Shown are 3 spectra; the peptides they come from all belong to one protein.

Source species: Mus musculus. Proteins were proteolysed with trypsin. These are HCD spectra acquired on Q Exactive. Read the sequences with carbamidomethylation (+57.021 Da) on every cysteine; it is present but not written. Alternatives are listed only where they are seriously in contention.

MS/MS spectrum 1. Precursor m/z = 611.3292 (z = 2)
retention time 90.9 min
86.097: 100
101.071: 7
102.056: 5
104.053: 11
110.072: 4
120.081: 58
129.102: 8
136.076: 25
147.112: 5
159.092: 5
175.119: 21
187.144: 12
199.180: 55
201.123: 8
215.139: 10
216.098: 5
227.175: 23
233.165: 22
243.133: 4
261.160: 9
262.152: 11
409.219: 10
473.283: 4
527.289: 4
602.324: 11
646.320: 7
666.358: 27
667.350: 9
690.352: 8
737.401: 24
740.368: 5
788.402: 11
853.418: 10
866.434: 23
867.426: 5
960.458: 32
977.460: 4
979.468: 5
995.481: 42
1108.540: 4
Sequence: LLEEAGSLFSR
Estimated confidence: 0.99
Ion assignments:
m/z 86.097: immonium L/I
m/z 102.056: immonium E
m/z 120.081: immonium F
m/z 175.119: y1
m/z 199.180: a2
m/z 201.123: int SL
m/z 215.139: int LE-28
m/z 216.098: int AGS
m/z 227.175: b2
m/z 233.165: int LF-28
m/z 243.133: int LE
m/z 261.160: int LF
m/z 262.152: y2
m/z 409.219: y3
m/z 602.324: precursor-18(2+)
m/z 666.358: y6
m/z 737.401: y7
m/z 866.434: y8
m/z 995.481: y9

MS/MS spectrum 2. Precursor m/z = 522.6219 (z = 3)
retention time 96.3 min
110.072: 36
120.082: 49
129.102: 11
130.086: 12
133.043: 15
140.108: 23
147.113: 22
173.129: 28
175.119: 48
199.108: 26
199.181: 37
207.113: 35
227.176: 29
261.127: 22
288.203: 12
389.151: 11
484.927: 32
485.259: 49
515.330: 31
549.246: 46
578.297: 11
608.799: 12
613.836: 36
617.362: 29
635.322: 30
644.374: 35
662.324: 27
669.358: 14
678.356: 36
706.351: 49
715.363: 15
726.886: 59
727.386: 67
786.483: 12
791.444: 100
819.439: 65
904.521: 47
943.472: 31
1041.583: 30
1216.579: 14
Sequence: IPEGQHLFENLLR
Estimated confidence: 0.99
Ion assignments:
m/z 110.072: immonium H
m/z 120.082: immonium F
m/z 175.119: y1
m/z 199.181: int LL-28
m/z 227.176: int LL
m/z 288.203: y2
m/z 484.927: y12(3+)
m/z 485.259: y12(3+) M+1
m/z 515.330: y4
m/z 549.246: int PEGQH
m/z 613.836: y10(2+)
m/z 644.374: y5
m/z 662.324: b6
m/z 669.358: y11-18(2+)
m/z 678.356: y11(2+)
m/z 726.886: y12(2+)
m/z 727.386: y12(2+) M+1
m/z 791.444: y6
m/z 904.521: y7
m/z 1041.583: y8

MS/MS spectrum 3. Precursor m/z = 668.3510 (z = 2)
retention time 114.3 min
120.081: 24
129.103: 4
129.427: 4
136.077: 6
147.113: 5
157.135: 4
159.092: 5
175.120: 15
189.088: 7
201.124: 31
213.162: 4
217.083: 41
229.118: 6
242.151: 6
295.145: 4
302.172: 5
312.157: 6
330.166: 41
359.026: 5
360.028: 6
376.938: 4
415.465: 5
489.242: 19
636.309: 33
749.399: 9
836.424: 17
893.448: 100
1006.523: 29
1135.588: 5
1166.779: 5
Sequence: TDLLGSIFGQER
Estimated confidence: 0.99
Ion assignments:
m/z 120.081: immonium F
m/z 175.120: y1
m/z 189.088: a2
m/z 201.124: int SI
m/z 217.083: b2
m/z 229.118: int DL
m/z 302.172: a3
m/z 312.157: b3-18
m/z 330.166: b3
m/z 489.242: y4
m/z 636.309: y5
m/z 749.399: y6
m/z 836.424: y7
m/z 893.448: y8
m/z 1006.523: y9

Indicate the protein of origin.
Nesprin-3 (Syne3, Q4FZC9).

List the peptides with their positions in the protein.
LLEEAGSLFSR (173-183), TDLLGSIFGQER (502-513), IPEGQHLFENLLR (850-862).

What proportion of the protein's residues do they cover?
They account for 36 of the protein's 975 residues (4%).